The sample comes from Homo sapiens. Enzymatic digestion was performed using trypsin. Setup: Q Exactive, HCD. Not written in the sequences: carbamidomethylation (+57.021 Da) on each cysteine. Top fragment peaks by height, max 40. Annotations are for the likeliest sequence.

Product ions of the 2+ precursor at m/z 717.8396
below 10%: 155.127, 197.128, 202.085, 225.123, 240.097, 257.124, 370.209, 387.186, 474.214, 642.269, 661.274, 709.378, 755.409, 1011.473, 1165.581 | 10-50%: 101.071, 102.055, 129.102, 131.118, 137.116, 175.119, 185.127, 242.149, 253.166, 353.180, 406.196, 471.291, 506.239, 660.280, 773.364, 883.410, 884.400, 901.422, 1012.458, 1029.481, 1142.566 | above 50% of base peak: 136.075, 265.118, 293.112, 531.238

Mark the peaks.
y1 +R[Label:13C(6)15N(4)] at 185.127 | y3 +SD at 387.186 | y4 +S at 474.214 | y5 +G at 531.238 | y6 +E at 660.280 | y7 +L at 773.364 | y8 +Q at 901.422 | y9 +Q at 1029.481 | y10 +L at 1142.566 | b2 +YE at 293.112 | b3 +L at 406.196 | y6-H2O at 642.269 | y8-H2O at 883.410 | y8-NH3 at 884.400 | y9-H2O at 1011.473 | y9-NH3 at 1012.458 | y9-H2O++ at 506.239 | a2 at 265.118 | int. LQ at 242.149 | int. QQ at 257.124 | int. LQQ at 370.209 | Imm-Q at 101.071 | Imm-E at 102.055 | Imm-Y at 136.075

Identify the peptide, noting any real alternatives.
YELQQLEGSSDR[Label:13C(6)15N(4)]
ID confidence: confident

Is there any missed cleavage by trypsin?
It has none.

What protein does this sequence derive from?
DNA repair protein RAD50 (RAD50, Q92878), residues 462 to 473.